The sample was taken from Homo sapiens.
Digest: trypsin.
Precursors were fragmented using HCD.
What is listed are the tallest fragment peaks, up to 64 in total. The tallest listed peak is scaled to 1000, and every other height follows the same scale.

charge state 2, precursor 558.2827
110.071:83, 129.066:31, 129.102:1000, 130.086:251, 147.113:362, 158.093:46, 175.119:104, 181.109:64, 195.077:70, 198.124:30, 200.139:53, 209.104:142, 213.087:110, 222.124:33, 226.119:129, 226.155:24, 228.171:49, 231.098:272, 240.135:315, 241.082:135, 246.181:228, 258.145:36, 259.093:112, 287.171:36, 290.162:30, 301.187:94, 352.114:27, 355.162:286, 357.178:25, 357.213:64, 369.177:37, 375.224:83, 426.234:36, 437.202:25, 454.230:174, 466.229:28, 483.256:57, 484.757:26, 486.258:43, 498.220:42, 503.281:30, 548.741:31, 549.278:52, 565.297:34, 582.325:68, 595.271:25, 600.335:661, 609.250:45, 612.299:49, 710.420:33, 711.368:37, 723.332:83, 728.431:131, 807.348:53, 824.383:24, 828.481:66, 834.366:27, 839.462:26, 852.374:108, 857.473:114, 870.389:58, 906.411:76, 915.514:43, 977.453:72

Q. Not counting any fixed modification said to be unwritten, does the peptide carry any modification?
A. The answer is no.

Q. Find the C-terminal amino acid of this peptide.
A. Lysine (K).

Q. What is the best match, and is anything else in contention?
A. EEEKPQEVK
Certainty: very high
Close rivals: none close

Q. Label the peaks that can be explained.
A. 129.102 is y(1)-H2O | 130.086 is y(1)-NH3 | 147.113 is y(1) | 198.124 is int PQ-CO | 226.119 is int PQ | 226.155 is int KP | 228.171 is y(2)-H2O | 231.098 is a(2) | 240.135 is int EK-H2O | 241.082 is b(2)-H2O | 246.181 is y(2) | 258.145 is int EK | 259.093 is b(2) | 355.162 is int PQE | 357.178 is int QEV | 357.213 is y(3)-H2O | 375.224 is y(3) | 454.230 is int PQEV | 483.256 is int EKPQ | 484.757 is y(8)-H2O^2 | 486.258 is y(4)-NH3 | 498.220 is b(4)-H2O | 503.281 is y(4) | 549.278 is parent-H2O^2 | 582.325 is y(5)-H2O | 595.271 is b(5)-H2O | 600.335 is y(5) | 710.420 is y(6)-H2O | 723.332 is b(6)-H2O | 728.431 is y(6) | 839.462 is y(7)-H2O | 852.374 is b(7)-H2O | 857.473 is y(7) | 870.389 is b(7)